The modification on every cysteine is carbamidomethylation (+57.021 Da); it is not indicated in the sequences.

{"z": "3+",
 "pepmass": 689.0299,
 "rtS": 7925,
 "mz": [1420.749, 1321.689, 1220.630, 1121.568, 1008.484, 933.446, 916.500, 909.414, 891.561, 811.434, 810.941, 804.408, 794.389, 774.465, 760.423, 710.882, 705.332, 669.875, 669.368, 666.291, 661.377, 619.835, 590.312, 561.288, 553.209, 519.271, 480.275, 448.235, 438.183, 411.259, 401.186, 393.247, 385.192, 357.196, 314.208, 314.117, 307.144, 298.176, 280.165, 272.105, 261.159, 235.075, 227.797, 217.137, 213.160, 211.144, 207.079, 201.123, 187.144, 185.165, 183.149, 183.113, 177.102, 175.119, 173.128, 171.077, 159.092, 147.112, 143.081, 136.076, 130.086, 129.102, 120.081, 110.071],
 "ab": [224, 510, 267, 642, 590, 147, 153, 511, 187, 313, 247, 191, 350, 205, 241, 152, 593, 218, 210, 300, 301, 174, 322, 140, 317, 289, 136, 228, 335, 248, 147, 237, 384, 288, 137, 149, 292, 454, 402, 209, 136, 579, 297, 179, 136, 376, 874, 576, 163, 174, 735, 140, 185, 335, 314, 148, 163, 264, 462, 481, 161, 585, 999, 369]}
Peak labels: 129.102 -> y1-H2O | 130.086 -> y1-NH3 | 147.112 -> y1 | 171.077 -> b2-CH4SO | 207.079 -> a2 | 235.075 -> b2 | 280.165 -> SPL-H2O internal | 298.176 -> SPL internal | 307.144 -> y2 | 314.117 -> b3-H2O | 314.208 -> LSI internal | 411.259 -> PLSI internal | 438.183 -> y3 | 553.209 -> y4 | 561.288 -> y9++ | 666.291 -> y5 | 710.882 -> y12++ | 794.389 -> y6 | 810.941 -> y14++ | 909.414 -> y7 | 1008.484 -> y8 | 1121.568 -> y9 | 1220.630 -> y10 | 1321.689 -> y11 | 1420.749 -> y12
ID: M[Oxidation]SPLSIVTVLVDKIDMCK
Conf.: very strong, 99%
Mods: oxidation on M1
Calculated monoisotopic mass: 2064.0669 Da
Precursor mass error: +0.5 ppm
Bond coverage: 14 of 17
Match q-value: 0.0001
Order taken from the database: M1-S2, P3-L4, S5-I6

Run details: The specimen is from Mus musculus. The digestion used trypsin. How were the spectra acquired? On Orbitrap Exploris 480, using HCD.